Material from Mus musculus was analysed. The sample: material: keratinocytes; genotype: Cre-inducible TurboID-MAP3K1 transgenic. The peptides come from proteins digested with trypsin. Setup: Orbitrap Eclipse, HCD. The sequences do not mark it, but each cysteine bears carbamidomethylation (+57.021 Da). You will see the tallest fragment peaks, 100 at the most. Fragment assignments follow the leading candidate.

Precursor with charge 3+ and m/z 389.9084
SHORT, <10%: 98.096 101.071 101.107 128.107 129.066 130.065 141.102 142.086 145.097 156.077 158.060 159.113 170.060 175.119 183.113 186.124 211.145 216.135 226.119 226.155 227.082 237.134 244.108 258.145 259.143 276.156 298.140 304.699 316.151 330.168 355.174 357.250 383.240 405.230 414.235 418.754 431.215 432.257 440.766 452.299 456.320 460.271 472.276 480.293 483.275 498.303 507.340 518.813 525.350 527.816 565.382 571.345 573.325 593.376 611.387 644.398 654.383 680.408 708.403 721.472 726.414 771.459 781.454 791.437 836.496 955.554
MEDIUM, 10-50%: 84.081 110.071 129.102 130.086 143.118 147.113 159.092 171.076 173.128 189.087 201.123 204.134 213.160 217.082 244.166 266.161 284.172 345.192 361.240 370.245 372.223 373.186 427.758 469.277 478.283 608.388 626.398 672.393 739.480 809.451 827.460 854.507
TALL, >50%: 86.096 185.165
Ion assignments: 86.096 = imm(L/I) | 185.165 = a2 | 129.102 = y1-H2O | 147.113 = y1 | 84.081 = imm(K-NH3) | 478.283 = y8(2+) | 130.086 = y1-NH3 | 626.398 = y5 | 217.082 = internal-TD | 469.277 = y8-H2O(2+) | 370.245 = y6(2+) | 854.507 = y7 | 739.480 = y6 | 110.071 = imm(H) | 266.161 = y2-H2O | 173.128 = internal-VT-CO | 244.166 = internal-TK[Methyl] | 361.240 = y6-H2O(2+) | 284.172 = y2 | 189.087 = internal-TD-CO | 201.123 = internal-VT | 213.160 = b2 | 427.758 = y7(2+) | 608.388 = y5-H2O | 525.350 = y4 | 955.554 = y8 | 418.754 = y7-H2O(2+) | 527.816 = y9(2+) | 456.320 = internal-LTK[Methyl]V | 836.496 = y7-H2O | 383.240 = y3 | 721.472 = y6-H2O | 431.215 = internal-TDLT | 298.140 = internal-VTD-H2O | 480.293 = internal-TK[Methyl]VH | 316.151 = internal-VTD | 518.813 = y9-H2O(2+) | 330.168 = internal-TDL | 237.134 = internal-VH | 183.113 = internal-VT-H2O | 357.250 = internal-LTK[Methyl] | 507.340 = y4-H2O | 226.155 = internal-TK[Methyl]-H2O | 101.107 = imm(K) | 304.699 = y5-H2O(2+) | 472.276 = internal-DLTK[Methyl]
Top candidate: LVTDLTK[Methyl]VHK (0.90)
Mods: methylation on K7
Molecular formula: C53H94N14O15
Explained intensity: 67%
Bonds covered: 9 of 9
Source protein: Albumin (ALB, P02769)
Residues: 257-266
Species: Bos taurus
Precursor neutral mass: 1166.703 Da
Residues whose order the peaks leave open: none